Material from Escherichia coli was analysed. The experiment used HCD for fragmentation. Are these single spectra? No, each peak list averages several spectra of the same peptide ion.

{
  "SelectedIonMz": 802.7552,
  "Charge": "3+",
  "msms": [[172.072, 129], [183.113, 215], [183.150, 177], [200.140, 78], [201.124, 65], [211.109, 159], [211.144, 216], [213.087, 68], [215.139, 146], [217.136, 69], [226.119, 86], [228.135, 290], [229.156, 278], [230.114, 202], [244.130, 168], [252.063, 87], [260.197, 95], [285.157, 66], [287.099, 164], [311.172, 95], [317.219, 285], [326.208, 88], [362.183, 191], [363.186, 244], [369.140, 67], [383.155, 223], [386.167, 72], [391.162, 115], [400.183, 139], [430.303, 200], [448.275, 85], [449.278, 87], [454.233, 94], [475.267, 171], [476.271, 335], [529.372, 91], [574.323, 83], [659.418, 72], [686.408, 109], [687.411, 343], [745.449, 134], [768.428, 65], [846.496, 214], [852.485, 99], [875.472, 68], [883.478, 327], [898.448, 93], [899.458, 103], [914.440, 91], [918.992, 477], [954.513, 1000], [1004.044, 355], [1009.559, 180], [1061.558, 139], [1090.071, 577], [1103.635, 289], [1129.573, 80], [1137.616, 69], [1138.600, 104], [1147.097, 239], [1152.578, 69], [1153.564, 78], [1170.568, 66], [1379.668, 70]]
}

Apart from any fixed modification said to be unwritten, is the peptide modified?
No.

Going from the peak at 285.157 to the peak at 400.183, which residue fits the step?
The gap comes to 115.026. The residue that fits is aspartate (D), residue mass 115.027.

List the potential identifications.
LNGDVAATERELQYTSEVLGLK
Confidence: confident, 99%

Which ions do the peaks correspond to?
ion	m/z
y17++	954.51
y20++	1090.07
y16++	918.99
y18++	1004.04
y15++	883.48
b2	228.14
y3	317.22
y21++	1147.10
b4-NH3	383.16
y8	846.50
y4	430.30
y9	1009.56
internal AAT	244.13
internal NGD	287.10
b2-NH3	211.11
b4	400.18
y19++	1061.56
y7	745.45
internal NG	172.07
y2	260.20
y5	529.37
internal AAT-H2O	226.12
a2	200.14
internal NGDV	386.17
y10	1137.62
b3	285.16
y13++	768.43

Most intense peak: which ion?
The signal at m/z 954.513 corresponds to y17++, namely the last 17 residues (AATERELQYTSEVLGLK), charge 2+.

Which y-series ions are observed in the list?
y2, y3, y4, y5, y7, y8, y9, y10, y13, y15, y16, y17, y18, y19, y20 and y21.

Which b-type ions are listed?
b2, b3 and b4.